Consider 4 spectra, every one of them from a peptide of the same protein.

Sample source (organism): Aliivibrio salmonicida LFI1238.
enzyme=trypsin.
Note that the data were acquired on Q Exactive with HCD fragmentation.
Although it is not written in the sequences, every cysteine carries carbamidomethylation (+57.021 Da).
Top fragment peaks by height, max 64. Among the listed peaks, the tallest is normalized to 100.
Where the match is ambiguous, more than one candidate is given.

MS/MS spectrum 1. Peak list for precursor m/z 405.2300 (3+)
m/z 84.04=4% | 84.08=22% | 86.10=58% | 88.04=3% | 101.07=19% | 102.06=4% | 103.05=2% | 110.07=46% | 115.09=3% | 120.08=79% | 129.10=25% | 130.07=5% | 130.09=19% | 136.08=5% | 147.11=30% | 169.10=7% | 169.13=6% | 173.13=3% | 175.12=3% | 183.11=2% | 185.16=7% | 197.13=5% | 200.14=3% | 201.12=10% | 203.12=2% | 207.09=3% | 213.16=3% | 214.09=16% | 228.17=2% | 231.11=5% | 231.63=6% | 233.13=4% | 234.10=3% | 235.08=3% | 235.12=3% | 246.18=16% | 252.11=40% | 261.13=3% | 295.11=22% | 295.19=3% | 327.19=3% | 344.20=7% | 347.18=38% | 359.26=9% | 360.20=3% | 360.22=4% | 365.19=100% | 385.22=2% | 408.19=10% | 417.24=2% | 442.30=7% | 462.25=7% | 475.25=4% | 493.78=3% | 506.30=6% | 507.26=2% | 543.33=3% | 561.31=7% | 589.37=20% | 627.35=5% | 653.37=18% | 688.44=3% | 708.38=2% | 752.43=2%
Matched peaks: 147.11 (y1 +K); 246.18 (y2 +V); 359.26 (y3 +I); 506.30 (y4 +M[Oxidation]); 653.37 (y5 +F); 327.19 (y5++); 752.43 (y6 +V); 252.11 (b2 +HN); 365.19 (b3 +I); 462.25 (b4 +P); 231.63 (b4++); 561.31 (b5 +V); 708.38 (b6 +F); 129.10 (y1-H2O); 130.09 (y1-NH3); 228.17 (y2-H2O); 442.30 (y4-CH4SO); 589.37 (y5-CH4SO); 295.19 (y5-CH4SO++); 688.44 (y6-CH4SO); 234.10 (b2-H2O); 235.08 (b2-NH3); 347.18 (b3-H2O); 169.13 (int. PV-CO); 185.16 (int. IV-CO); 197.13 (int. PV); 213.16 (int. IV); 233.13 (int. M[Oxidation]I-CO); 261.13 (int. M[Oxidation]I); 295.11 (int. FM[Oxidation]); 344.20 (int. PVF); 360.20 (int. M[Oxidation]IV); 408.19 (int. FM[Oxidation]I); 507.26 (int. VFM[Oxidation]I); 84.08 (immonium K-NH3); 86.10 (immonium L/I); 110.07 (immonium H); 120.08 (immonium F)
Likeliest peptide: HNIPVFM[Oxidation]IVK
How sure: almost certain, 99%
Close rivals: none

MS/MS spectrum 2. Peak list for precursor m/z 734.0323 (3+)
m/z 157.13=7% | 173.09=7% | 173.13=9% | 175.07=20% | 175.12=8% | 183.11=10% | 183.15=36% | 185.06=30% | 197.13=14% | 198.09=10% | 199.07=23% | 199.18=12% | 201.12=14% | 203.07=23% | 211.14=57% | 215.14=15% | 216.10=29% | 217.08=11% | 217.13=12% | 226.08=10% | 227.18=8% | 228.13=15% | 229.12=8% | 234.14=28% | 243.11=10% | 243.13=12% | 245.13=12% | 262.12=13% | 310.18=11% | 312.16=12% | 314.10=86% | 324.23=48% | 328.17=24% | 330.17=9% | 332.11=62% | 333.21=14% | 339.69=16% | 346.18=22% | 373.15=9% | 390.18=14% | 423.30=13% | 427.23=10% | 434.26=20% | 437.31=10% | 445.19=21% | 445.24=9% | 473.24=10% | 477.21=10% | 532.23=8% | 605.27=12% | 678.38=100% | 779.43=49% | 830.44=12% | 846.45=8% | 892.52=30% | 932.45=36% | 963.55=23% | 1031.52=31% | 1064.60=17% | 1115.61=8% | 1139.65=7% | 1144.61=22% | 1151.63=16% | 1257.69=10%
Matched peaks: 234.14 (y2 +SK); 333.21 (y3 +V); 434.26 (y4 +T); 678.38 (y6 +PF); 339.69 (y6++); 779.43 (y7 +T); 892.52 (y8 +L); 963.55 (y9 +A); 1064.60 (y10 +T); 1151.63 (y11 +S); 203.07 (b2 +DS); 332.11 (b3 +E); 445.19 (b4 +L); 532.23 (b5 +S); 185.06 (b2-H2O); 314.10 (b3-H2O); 175.07 (a2); 173.09 (int. TA); 173.13 (int. LS-CO); 183.11 (int. LS-H2O); 197.13 (int. LT-H2O); 198.09 (int. SQ-H2O); 199.07 (int. SE-H2O); 201.12 (int. LS); 215.14 (int. LT); 216.10 (int. SQ); 217.08 (int. SE); 217.13 (int. PF-CO); 243.11 (int. NQ); 243.13 (int. EL); 245.13 (int. PF); 262.12 (int. FN); 312.16 (int. SEL-H2O); 328.17 (int. TPF-H2O); 330.17 (int. SEL); 346.18 (int. TPF); 390.18 (int. QFN); 445.24 (int. PFTV); 477.21 (int. SQFN)
Likeliest peptide: DSELSQFNQSTALTPFTVSK
How sure: almost certain, 99%
Close rivals: none

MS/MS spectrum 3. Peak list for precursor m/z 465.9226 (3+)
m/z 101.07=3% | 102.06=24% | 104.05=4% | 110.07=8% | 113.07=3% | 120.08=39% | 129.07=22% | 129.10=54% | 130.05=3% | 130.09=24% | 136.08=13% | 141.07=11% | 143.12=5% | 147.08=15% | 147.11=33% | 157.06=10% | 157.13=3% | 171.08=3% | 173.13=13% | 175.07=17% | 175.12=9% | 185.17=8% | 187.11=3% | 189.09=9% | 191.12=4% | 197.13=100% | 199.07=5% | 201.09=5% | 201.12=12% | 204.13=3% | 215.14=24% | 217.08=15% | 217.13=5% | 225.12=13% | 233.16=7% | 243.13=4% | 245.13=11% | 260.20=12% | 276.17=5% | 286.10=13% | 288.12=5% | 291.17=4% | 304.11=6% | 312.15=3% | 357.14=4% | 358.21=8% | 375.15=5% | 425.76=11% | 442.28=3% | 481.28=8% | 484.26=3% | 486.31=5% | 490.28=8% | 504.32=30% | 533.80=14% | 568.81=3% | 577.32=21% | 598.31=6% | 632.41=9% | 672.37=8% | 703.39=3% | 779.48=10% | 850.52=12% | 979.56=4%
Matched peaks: 147.11 (y1 +K); 260.20 (y2 +L); 204.13 (y3++ +F); 504.32 (y4 +P); 632.41 (y5 +K); 779.48 (y6 +F); 850.52 (y7 +A); 425.76 (y7++); 979.56 (y8 +E); 490.28 (y8++); 533.80 (y9++ +S); 577.32 (y10++ +S); 243.13 (b2 +EL); 129.10 (y1-H2O); 130.09 (y1-NH3); 486.31 (y4-H2O); 481.28 (y8-H2O++); 225.12 (b2-H2O); 312.15 (b3-H2O); 102.06 (a1); 215.14 (a2); 286.10 (int. SSE-H2O); 288.12 (int. SEA); 304.11 (int. SSE); 358.21 (int. PFL); 375.15 (int. SSEA); 120.08 (immonium F)
Likeliest peptide: ELSSEAFKPFLK
How sure: almost certain, 99%
Close rivals: none

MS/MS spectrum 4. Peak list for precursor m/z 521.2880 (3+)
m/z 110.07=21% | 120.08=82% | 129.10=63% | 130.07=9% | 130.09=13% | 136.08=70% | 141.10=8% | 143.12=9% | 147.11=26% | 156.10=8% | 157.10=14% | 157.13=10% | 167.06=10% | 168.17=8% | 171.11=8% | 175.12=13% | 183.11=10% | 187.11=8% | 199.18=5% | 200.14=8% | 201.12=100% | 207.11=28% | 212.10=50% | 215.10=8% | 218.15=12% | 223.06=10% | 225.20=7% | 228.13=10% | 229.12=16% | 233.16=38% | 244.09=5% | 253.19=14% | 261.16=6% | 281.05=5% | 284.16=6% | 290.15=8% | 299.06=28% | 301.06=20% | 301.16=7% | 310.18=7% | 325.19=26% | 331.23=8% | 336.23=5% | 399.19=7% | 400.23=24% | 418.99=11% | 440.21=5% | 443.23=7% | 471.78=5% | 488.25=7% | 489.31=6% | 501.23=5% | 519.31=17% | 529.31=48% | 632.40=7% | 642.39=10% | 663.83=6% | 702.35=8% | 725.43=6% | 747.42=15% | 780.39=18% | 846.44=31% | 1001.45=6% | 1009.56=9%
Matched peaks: 147.11 (y1 +K); 218.15 (y2 +A); 331.23 (y3 +I); 519.31 (y5 +ST); 632.40 (y6 +L); 747.42 (y7 +D); 1009.56 (y9 +YV); 229.12 (b2 +DI); 440.21 (b4 +PN); 129.10 (y1-H2O); 130.09 (y1-NH3); 200.14 (y2-H2O); 201.12 (a2); 325.19 (int. IPN); 488.25 (int. PNLY); 702.35 (int. PNLYVD); 136.08 (immonium Y)
Likeliest peptide: DIPNLYVDLSTIAK
How sure: almost certain, 99%
Close rivals: none

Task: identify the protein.
FAD:protein FMN transferase (VSAL_I0955, B6EIC9).

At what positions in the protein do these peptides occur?
DSELSQFNQSTALTPFTVSK (84-103), DIPNLYVDLSTIAK (173-186), HNIPVFMIVK (318-327), ELSSEAFKPFLK (334-345).

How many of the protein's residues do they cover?
16% of the protein: 56 of 345 residues.